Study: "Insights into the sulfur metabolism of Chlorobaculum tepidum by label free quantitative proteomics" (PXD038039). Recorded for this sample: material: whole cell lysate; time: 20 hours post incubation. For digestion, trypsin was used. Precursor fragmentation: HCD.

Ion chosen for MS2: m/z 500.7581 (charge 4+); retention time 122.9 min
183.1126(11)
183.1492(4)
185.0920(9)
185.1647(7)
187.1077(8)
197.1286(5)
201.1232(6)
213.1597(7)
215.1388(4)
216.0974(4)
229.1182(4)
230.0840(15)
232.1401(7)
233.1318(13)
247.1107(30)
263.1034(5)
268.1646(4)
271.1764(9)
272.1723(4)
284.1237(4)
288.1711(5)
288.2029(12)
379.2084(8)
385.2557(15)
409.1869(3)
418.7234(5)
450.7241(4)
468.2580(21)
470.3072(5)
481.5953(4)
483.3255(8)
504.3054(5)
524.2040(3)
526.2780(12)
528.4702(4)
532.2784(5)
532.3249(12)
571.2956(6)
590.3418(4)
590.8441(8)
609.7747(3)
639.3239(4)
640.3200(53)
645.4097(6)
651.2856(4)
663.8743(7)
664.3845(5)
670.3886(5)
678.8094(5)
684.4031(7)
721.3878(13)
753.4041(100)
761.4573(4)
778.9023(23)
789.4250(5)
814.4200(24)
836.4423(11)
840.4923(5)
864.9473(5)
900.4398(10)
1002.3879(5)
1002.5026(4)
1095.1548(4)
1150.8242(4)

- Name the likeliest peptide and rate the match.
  {"PSSTADDFSRPGHIFPLR": 0.90}

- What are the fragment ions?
  185.0920 b2
271.1764 y2-NH3
288.2029 y2
385.2557 y3
532.3249 y4
590.3418 y10++
609.7747 b12++
645.4097 y5
663.8743 y11++
721.3878 y12++
778.9023 y13++
814.4200 y14++
864.9473 y15++

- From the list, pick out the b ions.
  b2 and b12.

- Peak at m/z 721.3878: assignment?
  m/z 721.3878 corresponds to y12++, i.e. the last 12 residues (DFSRPGHIFPLR), charge 2+.

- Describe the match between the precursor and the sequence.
  Since the calculated m/z is 500.7551, the error works out to +6.1 ppm.

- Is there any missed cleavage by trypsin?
  Zero.